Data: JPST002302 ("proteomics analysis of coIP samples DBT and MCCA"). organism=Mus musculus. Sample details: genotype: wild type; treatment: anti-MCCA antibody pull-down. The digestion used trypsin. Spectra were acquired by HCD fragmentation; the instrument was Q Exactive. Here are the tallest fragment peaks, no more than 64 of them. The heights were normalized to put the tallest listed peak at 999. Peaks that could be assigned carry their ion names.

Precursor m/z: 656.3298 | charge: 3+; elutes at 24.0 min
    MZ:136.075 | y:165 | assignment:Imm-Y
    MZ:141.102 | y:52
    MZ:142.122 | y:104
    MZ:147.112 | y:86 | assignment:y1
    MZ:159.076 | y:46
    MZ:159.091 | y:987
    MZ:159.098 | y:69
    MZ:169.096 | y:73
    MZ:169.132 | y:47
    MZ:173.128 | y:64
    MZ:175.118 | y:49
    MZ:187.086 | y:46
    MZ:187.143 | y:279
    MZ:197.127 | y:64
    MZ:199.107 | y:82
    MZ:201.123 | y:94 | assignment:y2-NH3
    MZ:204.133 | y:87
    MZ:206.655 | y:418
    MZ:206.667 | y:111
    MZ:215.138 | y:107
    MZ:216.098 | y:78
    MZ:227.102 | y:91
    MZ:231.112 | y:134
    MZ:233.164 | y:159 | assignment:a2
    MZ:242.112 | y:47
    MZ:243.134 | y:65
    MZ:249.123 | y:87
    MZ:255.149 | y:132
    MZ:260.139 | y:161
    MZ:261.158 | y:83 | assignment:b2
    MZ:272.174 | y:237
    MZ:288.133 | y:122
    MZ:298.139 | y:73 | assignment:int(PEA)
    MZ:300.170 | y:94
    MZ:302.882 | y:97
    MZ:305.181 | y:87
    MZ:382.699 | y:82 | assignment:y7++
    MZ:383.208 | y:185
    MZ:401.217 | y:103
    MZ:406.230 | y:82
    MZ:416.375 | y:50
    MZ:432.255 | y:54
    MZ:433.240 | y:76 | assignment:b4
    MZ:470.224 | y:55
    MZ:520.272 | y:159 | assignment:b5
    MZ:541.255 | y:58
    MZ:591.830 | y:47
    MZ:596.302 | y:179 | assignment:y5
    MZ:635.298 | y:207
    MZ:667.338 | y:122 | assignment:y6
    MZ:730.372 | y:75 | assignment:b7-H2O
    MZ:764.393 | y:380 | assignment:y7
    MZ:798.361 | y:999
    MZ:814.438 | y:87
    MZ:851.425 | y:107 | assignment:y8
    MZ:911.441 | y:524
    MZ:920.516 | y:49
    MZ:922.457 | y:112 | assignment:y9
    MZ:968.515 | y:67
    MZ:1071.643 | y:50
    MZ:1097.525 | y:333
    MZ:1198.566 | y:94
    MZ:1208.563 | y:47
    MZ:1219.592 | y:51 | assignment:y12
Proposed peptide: IFTASLDPEAASPAYSQAK (prob. 0.99)
PTMs: none | Error: -0.4 ppm | Explained intensity: 22% | Protein match: Unconventional myosin-XVIIIa (Myo18a, A0A4Y5WWJ7) | Location: 292-310 | Order not fixed by the main ion series: I1-F2, T3-A4, L6-D7, P8-A10, Y15-A18